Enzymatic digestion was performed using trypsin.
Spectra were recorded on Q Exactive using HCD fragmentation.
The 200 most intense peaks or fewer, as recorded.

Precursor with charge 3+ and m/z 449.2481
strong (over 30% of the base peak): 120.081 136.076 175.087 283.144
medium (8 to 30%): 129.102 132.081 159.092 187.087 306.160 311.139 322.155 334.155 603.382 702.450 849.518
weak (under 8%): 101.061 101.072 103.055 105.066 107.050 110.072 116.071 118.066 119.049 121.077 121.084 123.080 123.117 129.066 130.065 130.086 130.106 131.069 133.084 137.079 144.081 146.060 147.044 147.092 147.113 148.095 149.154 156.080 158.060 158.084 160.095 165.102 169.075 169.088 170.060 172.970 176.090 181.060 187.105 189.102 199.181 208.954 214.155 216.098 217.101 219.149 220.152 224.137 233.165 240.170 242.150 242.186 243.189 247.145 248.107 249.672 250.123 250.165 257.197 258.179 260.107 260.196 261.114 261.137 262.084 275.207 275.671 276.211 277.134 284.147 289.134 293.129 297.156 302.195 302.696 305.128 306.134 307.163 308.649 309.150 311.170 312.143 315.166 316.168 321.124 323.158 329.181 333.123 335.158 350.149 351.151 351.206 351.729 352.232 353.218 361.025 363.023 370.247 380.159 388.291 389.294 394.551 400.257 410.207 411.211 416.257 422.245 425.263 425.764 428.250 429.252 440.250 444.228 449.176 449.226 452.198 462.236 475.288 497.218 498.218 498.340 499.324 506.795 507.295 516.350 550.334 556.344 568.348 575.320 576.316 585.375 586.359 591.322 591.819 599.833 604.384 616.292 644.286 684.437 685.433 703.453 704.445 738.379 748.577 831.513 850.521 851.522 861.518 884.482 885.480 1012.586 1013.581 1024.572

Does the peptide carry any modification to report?
Negative.

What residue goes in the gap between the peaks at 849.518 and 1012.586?
The residue mass of tyrosine (Y) is 163.063, which matches the gap of 163.068.

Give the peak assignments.
101.072 = imm Q | 120.081 = imm F | 121.084 = imm F isotope | 129.102 = y1-H2O | 130.086 = y1-NH3 | 130.106 = y1-H2O isotope | 136.076 = imm Y | 137.079 = imm Y isotope | 147.113 = y1 | 159.092 = imm W | 160.095 = imm W isotope | 214.155 = internal QL-CO | 216.098 = internal SQ | 217.101 = internal SQ isotope | 219.149 = internal FV-CO | 220.152 = internal FV-CO isotope | 242.150 = internal QL | 242.186 = internal LK | 243.189 = internal LK isotope | 247.145 = internal FV | 250.165 = y4-NH3++ | 257.197 = y2-H2O | 258.179 = y2-NH3 | 275.207 = y2 | 276.211 = y2 isotope | 283.144 = internal YF-CO | 284.147 = internal YF-CO isotope | 297.156 = internal VSQ-H2O | 302.195 = y5++ | 302.696 = y5++ isotope | 306.160 = a2 | 307.163 = a2 isotope | 311.139 = internal YF | 311.170 = internal SQL-H2O | 312.143 = internal YF isotope | 315.166 = internal VSQ | 316.168 = internal VSQ isotope | 322.155 = internal WY-CO | 323.158 = internal WY-CO isotope | 329.181 = internal SQL | 334.155 = b2 | 335.158 = b2 isotope | 350.149 = internal WY | 351.151 = internal WY isotope | 351.729 = y6++ | 352.232 = y6++ isotope | 370.247 = internal QLK | 388.291 = y3 | 389.294 = y3 isotope | 410.207 = internal YFV | 411.211 = internal YFV isotope | 416.257 = y7-H2O++ | 425.263 = y7++ | 425.764 = y7++ isotope | 428.250 = internal VSQL | 429.252 = internal VSQL isotope | 462.236 = internal FVSQ | 497.218 = b3 | 498.218 = b3 isotope | 498.340 = y4-H2O | 499.324 = y4-NH3 | 506.795 = y8++ | 507.295 = y8++ isotope | 516.350 = y4 | 585.375 = y5-H2O | 586.359 = y5-NH3 | 599.833 = y9++ | 603.382 = y5 | 604.384 = y5 isotope | 616.292 = a4 | 644.286 = b4 | 684.437 = y6-H2O | 702.450 = y6 | 703.453 = y6 isotope | 831.513 = y7-H2O | 849.518 = y7 | 850.521 = y7 isotope | 851.522 = y7 2nd isotope | 1012.586 = y8 | 1013.581 = y8 isotope

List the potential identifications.
FWYFVSQLKK
Probability correct: 0.99

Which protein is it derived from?
Large ribosomal subunit protein eL20 (Rpl18a, P62717), residues 44 to 53.